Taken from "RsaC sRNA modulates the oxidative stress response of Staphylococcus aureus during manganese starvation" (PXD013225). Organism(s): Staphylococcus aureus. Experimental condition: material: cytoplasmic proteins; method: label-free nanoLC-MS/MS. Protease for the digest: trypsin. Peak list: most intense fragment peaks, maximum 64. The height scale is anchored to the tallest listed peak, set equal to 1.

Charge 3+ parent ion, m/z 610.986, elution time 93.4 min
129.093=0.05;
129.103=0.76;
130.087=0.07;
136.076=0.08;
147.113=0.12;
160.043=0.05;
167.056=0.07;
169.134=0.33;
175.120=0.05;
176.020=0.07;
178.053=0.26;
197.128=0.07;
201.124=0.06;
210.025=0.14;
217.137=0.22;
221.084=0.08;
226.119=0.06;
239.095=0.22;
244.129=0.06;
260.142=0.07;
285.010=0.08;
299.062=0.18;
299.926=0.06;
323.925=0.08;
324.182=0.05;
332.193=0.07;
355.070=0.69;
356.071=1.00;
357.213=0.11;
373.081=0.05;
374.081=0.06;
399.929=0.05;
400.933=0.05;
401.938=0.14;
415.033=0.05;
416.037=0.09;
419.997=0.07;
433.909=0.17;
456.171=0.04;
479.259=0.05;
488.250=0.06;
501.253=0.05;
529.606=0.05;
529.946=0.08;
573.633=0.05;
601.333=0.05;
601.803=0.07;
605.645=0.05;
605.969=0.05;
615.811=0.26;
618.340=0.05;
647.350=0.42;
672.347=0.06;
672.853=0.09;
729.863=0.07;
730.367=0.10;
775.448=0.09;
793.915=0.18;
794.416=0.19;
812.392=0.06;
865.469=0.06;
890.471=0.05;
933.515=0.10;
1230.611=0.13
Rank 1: LMKDLPNEDKPAFGQK (confident)
Molecular formula: C81H131N21O25S; Calculated monoisotopic mass: 1829.9346 Da; Intensity explained: 40%; Backbone bonds with an ion: 10 of 15; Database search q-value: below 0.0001; Source protein: Phenylalanine--tRNA ligase alpha subunit (pheS, A0A0D6HST8); Precursor neutral mass: 1829.936 Da; Stretches of unproven order: L1-M2, P6-E8, P11-A12, G14-Q15
Marked peaks: 129.103 is y1-H2O+; 130.087 is y1-NH3+; 147.113 is y1+; 217.137 is a2+; 324.182 is y6++; 332.193 is y3+; 357.213 is internal KDL; 456.171 is internal PNED; 479.259 is y4+; 488.250 is b4+; 501.253 is y9-H2O++; 529.606 is y14+++; 601.333 is b5+; 615.811 is y11++; 647.350 is y6+; 672.347 is y12++; 672.853 is y12++ isotope; 729.863 is y13++; 730.367 is y13++ isotope; 775.448 is y7+; 793.915 is y14++; 794.416 is b7-H2O+; 890.471 is y8+; 1230.611 is y11+